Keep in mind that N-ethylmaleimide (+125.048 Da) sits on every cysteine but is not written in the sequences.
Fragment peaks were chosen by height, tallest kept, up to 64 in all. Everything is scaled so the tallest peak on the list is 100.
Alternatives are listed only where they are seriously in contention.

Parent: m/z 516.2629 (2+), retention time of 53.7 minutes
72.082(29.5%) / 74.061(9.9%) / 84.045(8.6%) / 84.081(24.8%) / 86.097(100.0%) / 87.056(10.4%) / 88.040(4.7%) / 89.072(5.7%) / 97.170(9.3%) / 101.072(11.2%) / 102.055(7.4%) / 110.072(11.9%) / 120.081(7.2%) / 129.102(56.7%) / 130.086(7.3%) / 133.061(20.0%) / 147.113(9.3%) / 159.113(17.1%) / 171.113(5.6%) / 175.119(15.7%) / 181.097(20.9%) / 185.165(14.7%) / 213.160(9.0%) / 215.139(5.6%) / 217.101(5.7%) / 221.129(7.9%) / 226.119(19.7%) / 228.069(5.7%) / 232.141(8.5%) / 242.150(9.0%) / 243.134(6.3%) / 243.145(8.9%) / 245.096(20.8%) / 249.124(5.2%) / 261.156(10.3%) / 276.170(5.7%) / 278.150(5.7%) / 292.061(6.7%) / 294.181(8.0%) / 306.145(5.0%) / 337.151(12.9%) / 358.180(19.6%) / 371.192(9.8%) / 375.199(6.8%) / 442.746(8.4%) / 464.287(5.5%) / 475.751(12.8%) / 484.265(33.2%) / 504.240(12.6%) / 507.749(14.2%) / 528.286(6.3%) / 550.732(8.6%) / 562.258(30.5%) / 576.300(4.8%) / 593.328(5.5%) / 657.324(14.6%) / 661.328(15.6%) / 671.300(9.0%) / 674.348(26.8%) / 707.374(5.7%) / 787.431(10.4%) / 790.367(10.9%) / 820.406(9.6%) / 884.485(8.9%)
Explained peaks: 133.061 -> y1 +N, 261.156 -> y2 +K, 375.199 -> y3 +N, 504.240 -> y4 +E, 674.348 -> y6 +GL, 787.431 -> y7 +L, 884.485 -> y8 +P, 442.746 -> y8(2+), 245.096 -> b2 +M(ox)P, 358.180 -> b3 +L, 528.286 -> b5 +GL, 657.324 -> b6 +E, 243.145 -> y2-18, 181.097 -> b2-64, 294.181 -> b3-64, 464.287 -> b5-64, 593.328 -> b6-64, 707.374 -> b7-64, 217.101 -> a2, 484.265 -> p-64(2+), 507.749 -> p-17(2+), 84.045 -> immonium E-18, 84.081 -> immonium K-17, 86.097 -> immonium L/I, 87.056 -> immonium N, 102.055 -> immonium E
Best candidate: M(ox)PLGLENKN
Confidence: 0.99
Competing matches: none
Mods: oxidation on M1
Chemical formula: C43H74N12O15S
Monoisotopic mass: 1030.5117 Da
Mass error: -0.5 ppm
Bond coverage: 7 of 8
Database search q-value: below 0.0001
Species: Drosophila melanogaster
Order not shown by the fragments: G4-L5

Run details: Origin (species): Drosophila melanogaster. Recorded for this sample: strain: S2R+; material: cells; genotype: control knockdown (lacZ dsRNA). Proteolysis was carried out with trypsin. Which instrument and fragmentation? Q Exactive Plus and HCD.